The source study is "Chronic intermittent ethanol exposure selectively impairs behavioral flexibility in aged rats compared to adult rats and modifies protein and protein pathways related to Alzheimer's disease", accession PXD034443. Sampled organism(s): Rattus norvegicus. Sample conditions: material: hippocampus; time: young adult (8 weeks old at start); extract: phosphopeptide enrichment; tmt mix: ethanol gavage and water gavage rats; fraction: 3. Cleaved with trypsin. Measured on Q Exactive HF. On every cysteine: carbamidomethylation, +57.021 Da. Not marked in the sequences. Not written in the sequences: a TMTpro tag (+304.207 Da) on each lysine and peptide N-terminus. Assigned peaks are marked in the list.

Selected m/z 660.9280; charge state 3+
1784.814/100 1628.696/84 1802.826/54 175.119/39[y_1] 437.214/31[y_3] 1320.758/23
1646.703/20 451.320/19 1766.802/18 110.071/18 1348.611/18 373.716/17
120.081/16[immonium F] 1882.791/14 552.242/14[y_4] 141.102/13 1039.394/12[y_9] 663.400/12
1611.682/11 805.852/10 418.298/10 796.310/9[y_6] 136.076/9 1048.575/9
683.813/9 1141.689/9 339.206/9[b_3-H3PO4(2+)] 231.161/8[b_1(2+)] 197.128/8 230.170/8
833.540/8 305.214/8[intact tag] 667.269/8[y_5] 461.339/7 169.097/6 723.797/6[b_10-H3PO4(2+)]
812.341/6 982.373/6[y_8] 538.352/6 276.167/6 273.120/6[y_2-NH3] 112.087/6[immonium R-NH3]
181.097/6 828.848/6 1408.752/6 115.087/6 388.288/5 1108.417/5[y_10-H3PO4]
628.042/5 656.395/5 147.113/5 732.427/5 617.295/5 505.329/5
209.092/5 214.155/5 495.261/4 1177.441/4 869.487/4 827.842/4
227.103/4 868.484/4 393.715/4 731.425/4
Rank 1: RFS(ph)S(ph)GGEEDDFDR - 0.99
Molecular formula: C70[13C]7H116N20[15N]2O35P2
Monoisotopic mass: 1979.7624 Da
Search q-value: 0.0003
Measured neutral mass: 1979.762 Da